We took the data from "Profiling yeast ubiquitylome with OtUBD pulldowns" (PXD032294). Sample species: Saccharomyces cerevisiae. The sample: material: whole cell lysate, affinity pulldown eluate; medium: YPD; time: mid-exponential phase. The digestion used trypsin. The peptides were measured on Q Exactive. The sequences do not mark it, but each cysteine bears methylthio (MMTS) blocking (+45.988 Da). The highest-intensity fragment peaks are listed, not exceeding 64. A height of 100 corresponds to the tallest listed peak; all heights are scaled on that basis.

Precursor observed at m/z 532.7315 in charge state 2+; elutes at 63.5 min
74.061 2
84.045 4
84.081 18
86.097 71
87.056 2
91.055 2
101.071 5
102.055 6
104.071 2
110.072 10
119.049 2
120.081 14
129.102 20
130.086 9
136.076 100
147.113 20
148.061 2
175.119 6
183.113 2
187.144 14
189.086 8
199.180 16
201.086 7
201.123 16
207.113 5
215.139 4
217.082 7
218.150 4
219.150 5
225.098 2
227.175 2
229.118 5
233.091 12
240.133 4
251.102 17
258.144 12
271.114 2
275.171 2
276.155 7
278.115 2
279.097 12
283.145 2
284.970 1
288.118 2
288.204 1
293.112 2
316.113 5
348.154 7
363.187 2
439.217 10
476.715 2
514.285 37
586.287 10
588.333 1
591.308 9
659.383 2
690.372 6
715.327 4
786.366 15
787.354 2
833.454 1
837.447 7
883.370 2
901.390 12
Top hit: YDAEFYEK
ID confidence: 99%
Mods: none
Chemical formula: C50H65N9O17
Calculated monoisotopic mass: 1063.4498 Da
Bonds covered: 7 of 7
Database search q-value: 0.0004
From protein: Metal resistance protein YCF1 (YCF1, P39109)
Residues: 717-724
Measured neutral mass: 1063.448 Da
Peak assignments: imm(E-H2O) at 84.045, imm(K-NH3) at 84.081, imm(E) at 102.055, imm(F) at 120.081, y1-H2O at 129.102, y1-NH3 at 130.086, imm(Y) at 136.076, y1 at 147.113, int AE at 201.086, a2 at 251.102, y2-H2O at 258.144, y2 at 276.155, b2 at 279.097, int YE at 293.112, int DAE at 316.113, int AEF at 348.154, y3 at 439.217, y4 at 586.287, y5 at 715.327, y6 at 786.366, y7 at 901.390